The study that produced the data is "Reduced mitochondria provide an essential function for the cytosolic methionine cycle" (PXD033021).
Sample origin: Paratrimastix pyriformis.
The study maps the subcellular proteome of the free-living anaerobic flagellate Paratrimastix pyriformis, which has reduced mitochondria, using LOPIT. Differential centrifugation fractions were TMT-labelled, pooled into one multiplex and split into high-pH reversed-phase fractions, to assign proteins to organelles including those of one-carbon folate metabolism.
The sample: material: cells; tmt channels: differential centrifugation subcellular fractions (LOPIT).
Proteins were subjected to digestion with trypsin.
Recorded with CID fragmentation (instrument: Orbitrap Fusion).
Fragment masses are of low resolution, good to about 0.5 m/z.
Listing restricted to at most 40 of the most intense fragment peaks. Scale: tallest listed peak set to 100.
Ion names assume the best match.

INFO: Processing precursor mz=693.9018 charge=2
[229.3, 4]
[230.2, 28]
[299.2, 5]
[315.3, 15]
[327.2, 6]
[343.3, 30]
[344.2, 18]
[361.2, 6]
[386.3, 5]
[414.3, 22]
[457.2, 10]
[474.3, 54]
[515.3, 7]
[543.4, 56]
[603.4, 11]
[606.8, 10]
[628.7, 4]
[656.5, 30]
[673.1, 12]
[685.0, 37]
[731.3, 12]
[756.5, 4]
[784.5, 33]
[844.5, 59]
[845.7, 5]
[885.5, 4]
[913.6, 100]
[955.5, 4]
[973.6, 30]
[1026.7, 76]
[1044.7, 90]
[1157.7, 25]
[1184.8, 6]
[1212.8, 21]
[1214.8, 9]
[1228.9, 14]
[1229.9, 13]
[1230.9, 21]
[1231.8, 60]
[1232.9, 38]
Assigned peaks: 361.2: y2 +WR; 474.3: y3 +L; 603.4: y4 +E; 731.3: y5 +Q; 844.5: y6 +L; 973.6: y7 +E; 1044.7: y8 +A; 343.3: b1 +[TMT6plex]-L; 414.3: b2 +A; 543.4: b3 +E; 656.5: b4 +L; 784.5: b5 +Q; 913.6: b6 +E; 1026.7: b7 +L; 1212.8: b8 +W; 955.5: y7-H2O; 315.3: a1; 386.3: a2; 515.3: a3; 756.5: a5; 1184.8: a8; 685.0: parent-H2O++; 845.7: y6 M+1
Candidate sequences: {"[TMT6plex]-LAELQELWR": 0.99}
Mods: a TMT 6/10/11-plex tag on the N-terminus; Calculated monoisotopic mass: 1385.7870 Da; Neutral mass: 1385.789 Da; Order taken from the database: none